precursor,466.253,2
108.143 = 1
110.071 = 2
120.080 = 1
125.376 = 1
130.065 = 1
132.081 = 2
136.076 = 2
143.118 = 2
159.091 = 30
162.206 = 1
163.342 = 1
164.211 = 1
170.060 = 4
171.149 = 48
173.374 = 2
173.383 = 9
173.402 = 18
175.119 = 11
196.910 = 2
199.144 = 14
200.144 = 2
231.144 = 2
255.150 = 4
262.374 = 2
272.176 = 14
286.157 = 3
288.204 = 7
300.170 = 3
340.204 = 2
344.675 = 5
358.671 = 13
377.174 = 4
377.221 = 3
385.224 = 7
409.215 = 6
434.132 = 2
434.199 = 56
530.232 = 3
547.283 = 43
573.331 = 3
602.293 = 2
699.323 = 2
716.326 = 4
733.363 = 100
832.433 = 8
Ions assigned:
Imm-W: 159.091
a2: 171.149
y1: 175.119
b2: 199.144
int. WL-CO: 272.176
int. VW: 286.157
int. WL: 300.170
y6-NH3++: 358.671
y3: 377.174
b3: 385.224
y4: 434.199
y5: 547.283
y6: 733.363
y7: 832.433
What it could be:
  VVWLGSDR | very strong, 99%
Mods: none
Bonds covered: 6 of 7
From protein: Putative short-chain type dehydrogenase/reductase (FEAC_14920, A0A0D8FTW6)
Taxon: Ferrimicrobium acidiphilum
Neutral mass: 930.491 Da
Stretches of unproven order: S6-D7

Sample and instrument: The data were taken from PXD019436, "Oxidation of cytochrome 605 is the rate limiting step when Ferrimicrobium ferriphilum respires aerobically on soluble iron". Organism(s): Ferrimicrobium acidiphilum DSM 19497. Experimental condition: run type: fraction series; strain: DSM 19497; material: cells; fraction: basic reverse phase fraction 11. Proteins were subjected to digestion with trypsin. Acquired on Orbitrap Fusion with HCD.